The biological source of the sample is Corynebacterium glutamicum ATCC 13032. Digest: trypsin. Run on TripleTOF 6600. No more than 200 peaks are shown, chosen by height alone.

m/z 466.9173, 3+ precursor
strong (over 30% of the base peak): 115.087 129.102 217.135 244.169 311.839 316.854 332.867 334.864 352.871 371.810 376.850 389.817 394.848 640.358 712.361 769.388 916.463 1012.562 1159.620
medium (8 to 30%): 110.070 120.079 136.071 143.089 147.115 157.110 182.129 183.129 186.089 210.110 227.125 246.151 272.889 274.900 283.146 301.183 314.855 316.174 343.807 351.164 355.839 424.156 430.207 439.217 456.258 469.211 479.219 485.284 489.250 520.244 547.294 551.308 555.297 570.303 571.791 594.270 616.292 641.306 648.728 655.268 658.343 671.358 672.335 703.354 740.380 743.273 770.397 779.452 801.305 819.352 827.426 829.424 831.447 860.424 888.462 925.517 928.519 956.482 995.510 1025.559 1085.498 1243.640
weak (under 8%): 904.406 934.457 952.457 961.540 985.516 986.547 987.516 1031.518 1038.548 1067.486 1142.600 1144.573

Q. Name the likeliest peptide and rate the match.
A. AAPFSERPLEGPK (prob. 0.99)

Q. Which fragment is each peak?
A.
- a2, 115.09
- imm. F, 120.08
- y1-H2O, 129.10
- y1, 147.12
- y2, 244.17
- y3, 301.18
- y10-NH3^2, 571.79
- y6, 640.36
- y7-NH3, 779.45
- y8, 925.52
- y9-NH3, 995.51
- y9, 1012.56
- y10-NH3, 1142.60
- y10, 1159.62

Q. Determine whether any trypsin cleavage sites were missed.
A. Zero missed sites.

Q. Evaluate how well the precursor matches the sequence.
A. Against the calculated m/z of 466.9174, the error is -0.2 ppm.